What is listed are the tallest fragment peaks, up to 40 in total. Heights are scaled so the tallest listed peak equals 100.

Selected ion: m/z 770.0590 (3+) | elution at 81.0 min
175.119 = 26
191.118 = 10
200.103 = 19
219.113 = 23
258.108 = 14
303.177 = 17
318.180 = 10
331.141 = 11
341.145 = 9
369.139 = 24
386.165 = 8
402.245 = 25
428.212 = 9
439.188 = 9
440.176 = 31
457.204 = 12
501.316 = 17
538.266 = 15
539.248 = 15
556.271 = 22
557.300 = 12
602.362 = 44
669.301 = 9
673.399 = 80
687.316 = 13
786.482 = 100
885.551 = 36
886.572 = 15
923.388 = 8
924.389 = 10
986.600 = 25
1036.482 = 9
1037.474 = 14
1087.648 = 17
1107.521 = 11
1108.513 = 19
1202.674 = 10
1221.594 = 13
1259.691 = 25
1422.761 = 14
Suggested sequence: QADAAVMAQYGDTTVLATVVGAR (prob. 99%)
PTMs: none
Intensity explained: 78%
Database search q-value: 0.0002
Neutral mass: 2307.155 Da
Marked peaks: 175.119 is y1, 200.103 is b2, 258.108 is int(ADA), 303.177 is y3, 331.141 is int(MAQ), 369.139 is b4-NH3, 386.165 is b4, 402.245 is y4, 440.176 is b5-NH3, 457.204 is b5, 501.316 is y5, 538.266 is b6-H2O, 539.248 is b6-NH3, 556.271 is b6, 602.362 is y6, 669.301 is b7-H2O, 673.399 is y7, 687.316 is b7, 786.482 is y8, 885.551 is y9, 986.600 is y10, 1087.648 is y11, 1202.674 is y12, 1259.691 is y13, 1422.761 is y14

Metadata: organism=Hyphomicrobium sp. MC8b. Digestion protease: trypsin. Analysis was carried out on Q Exactive HF.